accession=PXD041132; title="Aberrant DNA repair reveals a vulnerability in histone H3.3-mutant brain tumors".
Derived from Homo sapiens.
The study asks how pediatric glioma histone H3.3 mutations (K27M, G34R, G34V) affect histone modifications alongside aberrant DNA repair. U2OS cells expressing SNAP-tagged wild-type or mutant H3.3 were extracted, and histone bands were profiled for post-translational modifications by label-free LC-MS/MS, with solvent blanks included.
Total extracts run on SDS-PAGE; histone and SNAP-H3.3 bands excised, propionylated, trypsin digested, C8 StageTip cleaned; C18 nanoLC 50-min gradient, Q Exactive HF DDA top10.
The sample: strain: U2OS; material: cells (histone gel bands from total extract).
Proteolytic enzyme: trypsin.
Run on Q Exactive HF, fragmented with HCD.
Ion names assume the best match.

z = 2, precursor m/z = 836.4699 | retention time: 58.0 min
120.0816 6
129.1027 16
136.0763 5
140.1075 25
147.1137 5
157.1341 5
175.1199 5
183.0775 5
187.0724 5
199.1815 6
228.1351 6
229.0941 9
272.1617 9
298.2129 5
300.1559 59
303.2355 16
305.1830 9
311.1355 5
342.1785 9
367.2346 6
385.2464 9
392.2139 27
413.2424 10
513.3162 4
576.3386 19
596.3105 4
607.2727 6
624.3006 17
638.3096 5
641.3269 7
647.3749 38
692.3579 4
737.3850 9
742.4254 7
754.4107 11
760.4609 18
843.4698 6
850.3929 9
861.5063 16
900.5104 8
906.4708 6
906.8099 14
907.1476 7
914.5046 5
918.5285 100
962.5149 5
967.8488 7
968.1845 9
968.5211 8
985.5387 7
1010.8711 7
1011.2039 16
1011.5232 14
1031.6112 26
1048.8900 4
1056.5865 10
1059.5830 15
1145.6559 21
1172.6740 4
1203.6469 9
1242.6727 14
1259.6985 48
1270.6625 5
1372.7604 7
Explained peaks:
147.11  y(1) +K
305.18  y(3) +GT
392.21  y(4) +S
576.34  y(5) +K(+56.03)
647.37  y(6) +A
760.46  y(7) +I
861.51  y(8) +T
918.53  y(9) +G
1031.61  y(10) +L
1145.66  y(11) +N
1259.70  y(12) +N
187.07  b(2) +AD
300.16  b(3) +L
413.24  b(4) +I
641.33  b(6) +NN
754.41  b(7) +L
129.10  y(1)-H2O
900.51  y(9)-H2O
1242.67  y(12)-NH3
624.30  b(6)-NH3
737.39  b(7)-NH3
272.16  a(3)
385.25  a(4)
228.14  IN internal
229.09  NN internal
342.18  INN internal
Best hit: ADLINNLGTIAK(+56.03)SGTK
Estimated confidence: 90%
Other contenders: none found
Modified residues: propionylation on K12
Calculated monoisotopic mass: 1670.9203 Da
Error: +3.0 ppm
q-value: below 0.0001
Residues whose order the peaks leave open: A1-D2, G14-T15